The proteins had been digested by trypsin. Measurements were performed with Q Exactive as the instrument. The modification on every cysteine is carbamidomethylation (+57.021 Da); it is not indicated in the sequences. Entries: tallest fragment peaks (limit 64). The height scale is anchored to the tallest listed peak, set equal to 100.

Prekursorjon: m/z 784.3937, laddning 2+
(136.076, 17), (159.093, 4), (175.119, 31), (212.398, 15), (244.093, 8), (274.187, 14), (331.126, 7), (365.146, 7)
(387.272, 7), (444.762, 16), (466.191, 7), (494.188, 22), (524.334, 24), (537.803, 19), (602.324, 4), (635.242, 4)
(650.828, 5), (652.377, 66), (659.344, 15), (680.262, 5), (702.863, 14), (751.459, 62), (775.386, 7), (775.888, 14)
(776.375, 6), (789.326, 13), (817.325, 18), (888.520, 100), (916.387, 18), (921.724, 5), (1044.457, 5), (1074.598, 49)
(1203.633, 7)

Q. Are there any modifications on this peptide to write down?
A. No, none.

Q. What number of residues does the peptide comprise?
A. Residue count: 12.

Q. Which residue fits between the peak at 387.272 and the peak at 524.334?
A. gap=137.062; residue=histidine (H); residue mass=137.059

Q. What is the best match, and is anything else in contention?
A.
  YSNEWHVQHLVR (secure)

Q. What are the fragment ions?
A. imm. Y 136.076, imm. W 159.093, y1 175.119, int(NE) 244.093, y2 274.187, int(SNE) 331.126, b3 365.146, y3 387.272, y7 2+ 444.762, a4 466.191, b4 494.188, y4 524.334, y8 2+ 537.803, y9 2+ 602.324, y10-NH3 2+ 650.828, y10 2+ 659.344, b5 680.262, y11 2+ 702.863, y6 751.459, precursor-H2O 2+ 775.386, precursor-NH3 2+ 775.888, b6 817.325, y7 888.520, b7 916.387, b8 1044.457, y8 1074.598, y9 1203.633

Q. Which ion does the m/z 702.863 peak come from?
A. m/z 702.863 represents y11 2+, namely the last 11 residues (SNEWHVQHLVR), charge 2+.

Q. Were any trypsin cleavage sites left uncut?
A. None were missed.